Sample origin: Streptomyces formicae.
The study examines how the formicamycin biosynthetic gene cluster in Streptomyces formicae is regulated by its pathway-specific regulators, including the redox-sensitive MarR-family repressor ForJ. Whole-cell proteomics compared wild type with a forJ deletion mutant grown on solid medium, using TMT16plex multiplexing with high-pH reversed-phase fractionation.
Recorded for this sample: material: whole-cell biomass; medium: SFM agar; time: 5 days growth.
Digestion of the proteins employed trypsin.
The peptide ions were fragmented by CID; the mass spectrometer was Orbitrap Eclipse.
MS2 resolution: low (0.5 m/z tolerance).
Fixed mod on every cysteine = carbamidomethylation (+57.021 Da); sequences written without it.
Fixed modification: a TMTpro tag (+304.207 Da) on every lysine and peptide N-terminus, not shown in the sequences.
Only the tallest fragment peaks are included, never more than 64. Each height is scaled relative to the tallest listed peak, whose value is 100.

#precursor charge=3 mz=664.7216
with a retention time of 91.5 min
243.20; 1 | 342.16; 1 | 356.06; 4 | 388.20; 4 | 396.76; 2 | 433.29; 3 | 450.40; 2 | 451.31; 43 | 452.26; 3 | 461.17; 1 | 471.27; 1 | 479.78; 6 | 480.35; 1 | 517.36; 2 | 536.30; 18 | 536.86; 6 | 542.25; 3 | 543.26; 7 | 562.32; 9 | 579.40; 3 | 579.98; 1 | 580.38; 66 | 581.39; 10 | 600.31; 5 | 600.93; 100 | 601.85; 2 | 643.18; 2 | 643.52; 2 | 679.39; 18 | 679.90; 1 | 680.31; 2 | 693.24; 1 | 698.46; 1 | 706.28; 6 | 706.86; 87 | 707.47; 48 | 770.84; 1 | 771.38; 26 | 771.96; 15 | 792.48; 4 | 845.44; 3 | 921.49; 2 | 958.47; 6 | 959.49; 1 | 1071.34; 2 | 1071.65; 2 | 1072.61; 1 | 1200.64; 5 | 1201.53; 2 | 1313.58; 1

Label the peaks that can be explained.
b8++ 600.93 | b10++ 706.86 | y2 580.38 | y1 451.31 | b11++ 771.38 | b7++ 536.30 | y3 679.39 | y2 isotope 581.39 | b2 562.32 | b6++ 479.78 | b6 958.47 | b8 1200.64 | y4 792.48 | y1 isotope 452.26 | b5 845.44 | b8 isotope 1201.53 | b6 isotope 959.49

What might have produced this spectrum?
{"QEGPELLELVEK": "99%"}

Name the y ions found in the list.
y1, y2, y3 and y4.